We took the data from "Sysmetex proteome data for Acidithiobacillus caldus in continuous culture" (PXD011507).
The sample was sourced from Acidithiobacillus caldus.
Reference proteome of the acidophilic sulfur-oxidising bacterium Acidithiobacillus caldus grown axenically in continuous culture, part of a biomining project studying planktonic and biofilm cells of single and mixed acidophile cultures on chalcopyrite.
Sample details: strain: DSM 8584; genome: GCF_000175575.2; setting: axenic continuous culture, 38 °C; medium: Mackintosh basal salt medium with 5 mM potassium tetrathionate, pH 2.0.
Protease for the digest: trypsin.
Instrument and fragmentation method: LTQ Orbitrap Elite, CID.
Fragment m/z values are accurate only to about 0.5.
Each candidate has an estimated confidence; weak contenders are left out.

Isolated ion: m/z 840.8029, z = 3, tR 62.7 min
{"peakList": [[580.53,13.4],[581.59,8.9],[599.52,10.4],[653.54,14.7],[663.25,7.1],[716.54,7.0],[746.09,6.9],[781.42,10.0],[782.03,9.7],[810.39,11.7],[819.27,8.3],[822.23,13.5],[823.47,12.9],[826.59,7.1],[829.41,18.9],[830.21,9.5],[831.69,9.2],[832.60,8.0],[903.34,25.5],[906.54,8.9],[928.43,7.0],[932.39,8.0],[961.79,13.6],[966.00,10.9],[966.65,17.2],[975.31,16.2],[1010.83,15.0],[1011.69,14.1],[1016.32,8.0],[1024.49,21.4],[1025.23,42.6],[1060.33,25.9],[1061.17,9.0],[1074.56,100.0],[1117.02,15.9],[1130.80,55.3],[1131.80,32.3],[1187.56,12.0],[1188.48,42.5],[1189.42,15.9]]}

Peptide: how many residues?
Its length is 24 residues.

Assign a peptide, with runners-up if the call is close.
RAIEEPLRQIVANAGGEGSVVLNK, 0.99

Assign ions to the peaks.
716.54,y(7)
961.79,y(19)++
653.54,b(11)++
746.09,b(13)++
810.39,b(15)++
903.34,b(17)++
975.31,b(19)++
1024.49,b(20)++
1074.56,b(21)++
1130.80,b(22)++
1187.56,b(23)++
599.52,y(13)-H2O++ or b(5)
781.42,b(14)++ or a(7)

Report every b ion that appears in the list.
b11, b13, b15, b17, b19, b20, b21, b22 and b23.

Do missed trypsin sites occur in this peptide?
Number missed: 2, directly after R1 and R8.

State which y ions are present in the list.
y7 and y19.

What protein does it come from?
Chaperonin GroEL (groEL, A0A1E7YW66), residues 445 to 468.